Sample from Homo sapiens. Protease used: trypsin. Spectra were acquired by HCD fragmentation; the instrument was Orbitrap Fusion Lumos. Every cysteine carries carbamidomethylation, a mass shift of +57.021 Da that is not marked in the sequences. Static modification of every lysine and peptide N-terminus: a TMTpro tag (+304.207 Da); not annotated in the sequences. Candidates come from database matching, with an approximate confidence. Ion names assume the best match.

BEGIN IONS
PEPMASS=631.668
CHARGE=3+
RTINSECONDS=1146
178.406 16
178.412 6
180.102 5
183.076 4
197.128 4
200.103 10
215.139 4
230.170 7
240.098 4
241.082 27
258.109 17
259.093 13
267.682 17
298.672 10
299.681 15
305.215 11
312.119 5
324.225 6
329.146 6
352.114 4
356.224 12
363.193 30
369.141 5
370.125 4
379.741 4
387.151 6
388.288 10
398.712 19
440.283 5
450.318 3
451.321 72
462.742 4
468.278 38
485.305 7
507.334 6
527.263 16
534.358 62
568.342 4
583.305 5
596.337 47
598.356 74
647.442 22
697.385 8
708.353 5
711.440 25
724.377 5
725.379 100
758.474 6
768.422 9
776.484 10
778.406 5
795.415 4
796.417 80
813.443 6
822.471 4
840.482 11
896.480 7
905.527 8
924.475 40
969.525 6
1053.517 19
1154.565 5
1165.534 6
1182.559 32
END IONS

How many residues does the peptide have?
A total of 10 residues.

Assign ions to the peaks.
[(200.103, "int. AQ"), (240.098, "int. QE-18"), (241.082, "int. EE-18"), (258.109, "int. QE"), (259.093, "int. EE"), (267.682, "y2-64(2+)"), (299.681, "y2(2+)"), (305.215, "tag ion"), (324.225, "y3-64(2+)"), (329.146, "int. QEA"), (356.224, "y3(2+)"), (369.141, "int. QEE-18"), (387.151, "int. QEE"), (440.283, "a1"), (451.321, "y1"), (468.278, "b1"), (534.358, "y2-64"), (568.342, "a2"), (596.337, "b2"), (598.356, "y2"), (647.442, "y3-64"), (697.385, "a3"), (708.353, "b3-17"), (711.440, "y3"), (725.379, "b3"), (768.422, "a4"), (776.484, "y4-64"), (778.406, "b4-18"), (796.417, "b4"), (822.471, "y4-18"), (840.482, "y4"), (896.480, "a5"), (905.527, "y5-64"), (924.475, "b5"), (969.525, "y5"), (1053.517, "b6"), (1154.565, "a7"), (1165.534, "b7-17"), (1182.559, "b7")]

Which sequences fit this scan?
YQEAQEEIM[Oxidation]K (0.99)

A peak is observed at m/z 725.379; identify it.
m/z 725.379 is due to b3, that is, the first 3 residues (YQE), charge 1+.

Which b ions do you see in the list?
b1, b2, b3, b4, b5, b6 and b7.

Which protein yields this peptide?
Ankycorbin (RAI14, Q9P0K7), residues 601 to 610.

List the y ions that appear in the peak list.
y1, y2, y3, y4 and y5.